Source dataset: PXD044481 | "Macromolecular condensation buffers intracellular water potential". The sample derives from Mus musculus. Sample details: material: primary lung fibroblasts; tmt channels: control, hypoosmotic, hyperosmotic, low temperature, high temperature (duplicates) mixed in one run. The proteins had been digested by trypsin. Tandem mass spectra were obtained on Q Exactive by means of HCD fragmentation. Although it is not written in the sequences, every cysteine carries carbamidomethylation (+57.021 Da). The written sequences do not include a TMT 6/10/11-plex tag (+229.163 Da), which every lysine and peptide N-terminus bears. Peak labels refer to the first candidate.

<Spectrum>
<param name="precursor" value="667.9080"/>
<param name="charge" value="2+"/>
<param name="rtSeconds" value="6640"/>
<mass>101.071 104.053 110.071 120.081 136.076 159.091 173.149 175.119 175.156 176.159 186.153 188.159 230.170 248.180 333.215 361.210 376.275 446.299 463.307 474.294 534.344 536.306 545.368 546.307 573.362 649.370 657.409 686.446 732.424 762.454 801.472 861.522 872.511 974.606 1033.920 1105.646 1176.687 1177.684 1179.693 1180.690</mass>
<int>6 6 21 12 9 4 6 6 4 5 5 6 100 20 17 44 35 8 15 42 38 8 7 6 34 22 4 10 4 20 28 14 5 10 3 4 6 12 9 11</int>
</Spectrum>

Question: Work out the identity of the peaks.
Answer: whole tag (230.170); b1 (361.210); b2 (474.294); y3 (534.344); y1 (376.275); b3 (573.362); b5 (801.472); y4 (649.370); y5 (762.454); a1 (333.215); y2 (463.307); y6 (861.522); b4 (686.446); y7 (974.606); a2 (446.299); a3 (545.368); imm M (104.053); b6 (872.511)

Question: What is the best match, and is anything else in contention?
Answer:
1) MLVIDASK: very strong

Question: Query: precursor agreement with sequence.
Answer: The m/z should be 667.9095 in theory, so the error is -2.3 ppm.

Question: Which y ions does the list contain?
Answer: y1, y2, y3, y4, y5, y6 and y7.

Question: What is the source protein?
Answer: Mitogen-activated protein kinase 8 (Mapk8, Q91Y86), residues 301 to 308.